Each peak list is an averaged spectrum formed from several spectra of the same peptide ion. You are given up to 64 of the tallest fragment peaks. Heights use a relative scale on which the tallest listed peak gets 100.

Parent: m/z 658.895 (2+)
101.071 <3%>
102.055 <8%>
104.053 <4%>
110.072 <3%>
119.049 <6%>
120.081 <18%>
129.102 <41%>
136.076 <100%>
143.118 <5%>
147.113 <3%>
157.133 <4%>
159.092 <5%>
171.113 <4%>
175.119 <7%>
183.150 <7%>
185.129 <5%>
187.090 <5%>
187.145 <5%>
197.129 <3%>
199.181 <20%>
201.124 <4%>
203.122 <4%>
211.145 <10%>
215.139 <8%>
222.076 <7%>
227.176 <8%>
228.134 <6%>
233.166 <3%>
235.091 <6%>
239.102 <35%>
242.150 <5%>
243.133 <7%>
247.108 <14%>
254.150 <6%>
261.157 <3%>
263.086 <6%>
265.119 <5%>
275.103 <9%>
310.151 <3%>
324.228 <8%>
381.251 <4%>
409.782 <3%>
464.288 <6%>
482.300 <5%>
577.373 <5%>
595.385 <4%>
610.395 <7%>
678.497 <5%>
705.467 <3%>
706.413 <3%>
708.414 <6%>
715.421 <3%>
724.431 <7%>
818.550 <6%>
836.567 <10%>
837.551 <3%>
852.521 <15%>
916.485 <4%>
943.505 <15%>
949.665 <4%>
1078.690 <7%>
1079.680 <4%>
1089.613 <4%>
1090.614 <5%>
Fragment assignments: 239.102 y2, 1090.614 y10, 227.176 b2, 678.497 b6, 836.567 b8, 949.665 b9, 1078.690 b10, 818.550 b8-H2O, 409.782 b8-H2O^2, 199.181 a2, 324.228 internal-PLL, 381.251 internal-PLLG, 482.300 internal-PLLGT, 595.385 internal-PLLGTL, 102.055 E immonium, 136.076 Y immonium, 1079.680 b10 M+1
Rank 1: LIKPLLGTLEYG
Match confidence: 90%
Mods: none
Formula: C63H105N13O17
Explained intensity: 43%
Backbone bonds with an ion: 5 of 11

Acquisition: The sample comes from Escherichia coli. The fragmentation method was HCD.